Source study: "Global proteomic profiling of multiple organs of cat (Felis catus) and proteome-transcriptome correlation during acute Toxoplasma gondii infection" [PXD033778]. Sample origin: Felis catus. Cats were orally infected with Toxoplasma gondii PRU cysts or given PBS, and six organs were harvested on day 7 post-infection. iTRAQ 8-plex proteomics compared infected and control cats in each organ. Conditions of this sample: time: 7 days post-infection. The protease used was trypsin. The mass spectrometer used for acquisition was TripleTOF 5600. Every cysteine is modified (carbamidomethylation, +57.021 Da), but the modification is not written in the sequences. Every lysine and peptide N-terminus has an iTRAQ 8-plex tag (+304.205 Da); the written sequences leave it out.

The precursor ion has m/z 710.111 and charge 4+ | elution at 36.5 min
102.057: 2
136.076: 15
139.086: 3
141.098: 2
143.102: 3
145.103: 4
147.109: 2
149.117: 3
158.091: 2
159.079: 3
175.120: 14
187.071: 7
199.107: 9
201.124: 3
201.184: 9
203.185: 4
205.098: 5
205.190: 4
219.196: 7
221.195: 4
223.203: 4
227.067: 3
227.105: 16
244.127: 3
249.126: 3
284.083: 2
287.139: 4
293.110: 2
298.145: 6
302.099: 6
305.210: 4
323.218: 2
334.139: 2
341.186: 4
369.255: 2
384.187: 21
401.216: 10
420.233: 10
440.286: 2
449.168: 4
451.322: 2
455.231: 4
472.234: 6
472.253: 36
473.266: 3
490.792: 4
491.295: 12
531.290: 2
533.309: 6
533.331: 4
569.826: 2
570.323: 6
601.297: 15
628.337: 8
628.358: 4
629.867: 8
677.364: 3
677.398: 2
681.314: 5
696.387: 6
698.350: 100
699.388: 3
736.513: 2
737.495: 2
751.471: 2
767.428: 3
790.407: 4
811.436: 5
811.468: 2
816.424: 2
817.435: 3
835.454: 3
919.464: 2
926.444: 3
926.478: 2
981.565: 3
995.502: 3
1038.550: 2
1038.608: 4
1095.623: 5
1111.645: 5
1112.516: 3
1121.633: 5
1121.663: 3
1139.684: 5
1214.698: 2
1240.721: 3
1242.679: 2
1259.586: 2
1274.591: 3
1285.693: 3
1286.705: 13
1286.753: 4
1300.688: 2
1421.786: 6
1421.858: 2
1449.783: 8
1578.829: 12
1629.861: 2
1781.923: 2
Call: KEDGTFYEFGEDIPEAPER (very likely)
PTMs: only the fixed ones; Explained intensity: 61%; Bond coverage: 15 of 18; Protein match: Asparagine--tRNA ligase, cytoplasmic (NARS1, A0ABI7YM19); Protein positions: 445-463; Precursor neutral mass: 2836.415 Da
Fragment ions: {"136.076": "immonium Y", "158.091": "y1-NH3", "175.120": "y1", "187.071": "int. GE", "199.107": "int. PE-CO", "205.098": "int. FG", "227.105": "int. PE", "249.126": "int. TF", "287.139": "y2-NH3", "302.099": "int. EDG", "305.210": "intact tag", "334.139": "int. EFG", "369.255": "b1^2+", "384.187": "y3-NH3", "401.216": "y3", "449.168": "int. FGED", "455.231": "y4-NH3", "472.253": "y4", "491.295": "b3^2+", "570.323": "b5^2+", "601.297": "y5", "681.314": "y6-NH3", "698.350": "y6", "811.436": "y7", "926.444": "y8", "981.565": "b3", "1038.608": "b4", "1112.516": "y10", "1121.633": "b5-H2O", "1259.586": "y11", "1286.705": "b6", "1421.786": "a7", "1449.783": "b7", "1578.829": "b8"}